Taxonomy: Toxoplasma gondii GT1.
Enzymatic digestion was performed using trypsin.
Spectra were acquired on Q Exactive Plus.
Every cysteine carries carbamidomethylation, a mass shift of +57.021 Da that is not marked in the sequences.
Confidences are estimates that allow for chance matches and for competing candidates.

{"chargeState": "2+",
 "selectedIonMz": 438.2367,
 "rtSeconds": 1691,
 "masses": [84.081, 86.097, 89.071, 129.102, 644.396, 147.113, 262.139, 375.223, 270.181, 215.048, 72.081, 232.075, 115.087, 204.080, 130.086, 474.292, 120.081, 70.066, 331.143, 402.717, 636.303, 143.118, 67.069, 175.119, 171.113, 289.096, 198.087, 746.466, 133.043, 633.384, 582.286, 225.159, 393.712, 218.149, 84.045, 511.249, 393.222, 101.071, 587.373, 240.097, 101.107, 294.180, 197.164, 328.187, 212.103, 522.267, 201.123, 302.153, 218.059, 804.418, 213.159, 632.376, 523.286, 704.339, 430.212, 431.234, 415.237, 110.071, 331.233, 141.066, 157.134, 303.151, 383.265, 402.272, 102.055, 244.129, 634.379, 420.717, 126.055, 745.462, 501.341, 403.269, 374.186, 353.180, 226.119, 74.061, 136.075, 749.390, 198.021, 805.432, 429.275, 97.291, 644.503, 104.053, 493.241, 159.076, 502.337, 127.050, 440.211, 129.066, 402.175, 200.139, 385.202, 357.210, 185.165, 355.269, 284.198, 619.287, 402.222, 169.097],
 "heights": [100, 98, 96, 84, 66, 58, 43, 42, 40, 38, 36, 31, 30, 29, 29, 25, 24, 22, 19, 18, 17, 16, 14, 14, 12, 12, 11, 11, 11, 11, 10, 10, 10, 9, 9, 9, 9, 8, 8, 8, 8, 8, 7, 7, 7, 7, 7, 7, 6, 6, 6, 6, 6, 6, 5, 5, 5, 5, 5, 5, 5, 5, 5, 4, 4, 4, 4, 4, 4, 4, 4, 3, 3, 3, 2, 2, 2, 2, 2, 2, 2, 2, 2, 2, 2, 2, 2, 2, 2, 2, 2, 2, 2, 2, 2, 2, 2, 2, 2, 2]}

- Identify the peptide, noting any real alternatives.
  ACGLVLDK - very strong, 99%

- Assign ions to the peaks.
  - imm. K-NH3, 84.081
- imm. L/I, 86.097
- y1-H2O, 129.102
- y6, 644.396
- y1, 147.113
- y2, 262.139
- y3, 375.223
- GLV internal, 270.181
- imm. V, 72.081
- b2, 232.075
- a2, 204.080
- y1-NH3, 130.086
- y4, 474.292
- CGL internal, 331.143
- y7^2, 402.717
- b3, 289.096
- imm. C(cam), 133.043
- y7-H2O^2, 393.712
- y5, 587.373
- imm. K, 101.107
- VLD internal, 328.187
- y7, 804.418
- CGLV internal, 430.212
- GLVL internal, 383.265
- y2-H2O, 244.129
- a4, 374.186
- b4, 402.175
- y3-H2O, 357.210

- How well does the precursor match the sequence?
  Taking 438.2364 as the calculated m/z, the error equals +0.7 ppm.